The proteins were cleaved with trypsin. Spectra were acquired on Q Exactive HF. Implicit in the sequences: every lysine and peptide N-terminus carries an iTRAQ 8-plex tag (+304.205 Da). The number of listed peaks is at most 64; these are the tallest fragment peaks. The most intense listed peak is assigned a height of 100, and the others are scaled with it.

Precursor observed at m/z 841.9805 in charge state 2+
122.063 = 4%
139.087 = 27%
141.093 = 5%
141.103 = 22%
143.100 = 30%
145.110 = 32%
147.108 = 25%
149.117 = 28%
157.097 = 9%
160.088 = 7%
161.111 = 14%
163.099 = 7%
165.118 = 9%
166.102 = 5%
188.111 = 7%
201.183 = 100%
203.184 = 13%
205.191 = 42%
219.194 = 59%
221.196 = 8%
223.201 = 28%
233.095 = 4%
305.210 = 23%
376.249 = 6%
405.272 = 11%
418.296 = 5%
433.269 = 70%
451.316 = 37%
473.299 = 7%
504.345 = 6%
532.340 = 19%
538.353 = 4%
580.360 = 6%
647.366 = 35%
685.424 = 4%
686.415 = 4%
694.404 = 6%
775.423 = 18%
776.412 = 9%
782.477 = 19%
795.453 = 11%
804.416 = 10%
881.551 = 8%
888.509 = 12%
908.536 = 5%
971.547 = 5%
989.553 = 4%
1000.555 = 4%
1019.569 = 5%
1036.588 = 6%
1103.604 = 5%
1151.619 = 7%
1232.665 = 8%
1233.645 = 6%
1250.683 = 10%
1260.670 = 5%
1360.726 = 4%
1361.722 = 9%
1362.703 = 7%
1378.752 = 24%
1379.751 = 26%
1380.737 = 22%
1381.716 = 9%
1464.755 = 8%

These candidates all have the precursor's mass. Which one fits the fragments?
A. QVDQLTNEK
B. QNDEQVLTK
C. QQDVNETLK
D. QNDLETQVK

Result: A, QVDQLTNEK. Matched b and y ions per candidate: 15 for A, 4 for B, 6 for C and 6 for D.

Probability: 99%
Fragment assignments: y1 = 451.316, y2 = 580.360, y3 = 694.404, y4 = 795.453, y5 = 908.536, y6 = 1036.588, y7 = 1151.619, y8 = 1250.683, b1 = 433.269, b2 = 532.340, b3 = 647.366, b4 = 775.423, b5 = 888.509, b6 = 989.553, b7 = 1103.604, y6-NH3 = 1019.569, y8-NH3 = 1233.645, b6-H2O = 971.547, a1 = 405.272, a2 = 504.345, tag ion = 305.210